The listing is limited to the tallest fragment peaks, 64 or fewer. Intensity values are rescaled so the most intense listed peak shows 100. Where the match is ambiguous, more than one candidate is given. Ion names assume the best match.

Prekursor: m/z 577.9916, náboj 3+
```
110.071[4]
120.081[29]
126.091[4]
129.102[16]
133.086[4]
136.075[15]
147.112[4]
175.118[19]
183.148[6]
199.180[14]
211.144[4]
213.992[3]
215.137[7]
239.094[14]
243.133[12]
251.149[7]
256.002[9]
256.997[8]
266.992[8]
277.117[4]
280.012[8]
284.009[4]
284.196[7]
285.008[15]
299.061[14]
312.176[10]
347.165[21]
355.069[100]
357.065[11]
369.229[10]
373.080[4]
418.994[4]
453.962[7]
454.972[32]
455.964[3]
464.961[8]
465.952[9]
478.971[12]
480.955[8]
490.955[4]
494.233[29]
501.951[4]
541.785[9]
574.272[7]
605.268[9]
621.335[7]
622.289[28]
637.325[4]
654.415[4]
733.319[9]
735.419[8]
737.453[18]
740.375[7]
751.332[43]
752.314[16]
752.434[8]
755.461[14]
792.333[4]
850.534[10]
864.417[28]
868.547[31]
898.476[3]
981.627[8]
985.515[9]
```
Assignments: [(120.081, "immonium F"), (175.118, "y1"), (284.196, "b2"), (347.165, "y3"), (369.229, "b6-H2O^2+"), (494.233, "y4"), (605.268, "y5-NH3"), (622.289, "y5"), (654.415, "b5"), (733.319, "y6-H2O"), (737.453, "b6-H2O"), (751.332, "y6"), (755.461, "b6"), (850.534, "b7-H2O"), (864.417, "y7"), (868.547, "b7"), (981.627, "b8")]
ID: [Acetyl]-KIIEKTLLEQFGDR (0.50) / KIIEK[Acetyl]TLLEQFGDR (0.40) / K[Acetyl]IIEKTLLEQFGDR (0.05)
The peaks do not settle the modification site.
Protein: Ubiquitin carboxyl-terminal hydrolase 25 (USP25, Q9UHP3)
Protein positions: 819-832

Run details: The specimen is from Homo sapiens. The proteins had been digested by trypsin. MS2 fragmentation method: HCD.